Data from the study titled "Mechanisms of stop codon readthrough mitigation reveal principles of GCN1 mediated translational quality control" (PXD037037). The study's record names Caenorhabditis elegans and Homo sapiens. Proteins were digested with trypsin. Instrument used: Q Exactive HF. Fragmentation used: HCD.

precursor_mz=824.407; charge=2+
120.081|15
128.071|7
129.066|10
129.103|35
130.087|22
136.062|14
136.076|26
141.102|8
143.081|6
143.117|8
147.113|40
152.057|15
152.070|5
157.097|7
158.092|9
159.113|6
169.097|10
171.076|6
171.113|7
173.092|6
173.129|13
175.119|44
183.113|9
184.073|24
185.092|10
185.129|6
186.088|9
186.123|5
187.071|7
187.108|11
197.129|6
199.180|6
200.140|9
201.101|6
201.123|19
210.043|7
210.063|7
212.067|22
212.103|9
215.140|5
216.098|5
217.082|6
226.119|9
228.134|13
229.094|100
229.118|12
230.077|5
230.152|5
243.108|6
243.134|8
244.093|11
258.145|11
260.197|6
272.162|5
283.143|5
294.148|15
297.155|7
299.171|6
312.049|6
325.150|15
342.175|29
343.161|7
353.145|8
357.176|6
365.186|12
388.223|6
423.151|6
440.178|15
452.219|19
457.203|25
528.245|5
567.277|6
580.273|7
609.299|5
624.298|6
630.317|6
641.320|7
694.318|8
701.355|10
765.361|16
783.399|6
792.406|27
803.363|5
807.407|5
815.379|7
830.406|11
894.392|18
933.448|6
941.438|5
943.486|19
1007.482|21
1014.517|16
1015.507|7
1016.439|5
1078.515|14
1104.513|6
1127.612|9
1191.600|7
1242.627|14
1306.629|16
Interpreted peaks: {"147.113": "y1", "294.148": "y2", "365.186": "y3", "452.219": "y4", "580.273": "y5", "694.318": "y6", "765.361": "y7", "894.392": "y8", "1007.482": "y9", "1078.515": "y10", "1191.600": "y11", "1306.629": "y12", "229.094": "b2", "342.175": "b3", "457.203": "b4", "641.320": "b6", "129.103": "y1-H2O", "130.087": "y1-NH3", "230.152": "y2-CH4SO", "630.317": "y6-CH4SO", "943.486": "y9-CH4SO", "1014.517": "y10-CH4SO", "1242.627": "y12-CH4SO", "701.355": "y13-H2O++", "212.067": "b2-NH3", "325.150": "b3-NH3", "440.178": "b4-NH3", "624.298": "b6-NH3", "201.101": "a2", "792.406": "precursor-CH4SO++", "343.161": "internal NID"}
Best candidate: NNIDLALEANQSAM[+15.9949]K
Assignment confidence: secure, 99%
Could also be: none close
Molecular formula: C67H114N20O26S
Intensity explained: 49%
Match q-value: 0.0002
From protein: MATH domain-containing protein (pqn-87, G2HK03)
Taxon: Caenorhabditis elegans
Measured neutral mass: 1646.799 Da
Order taken from the database: none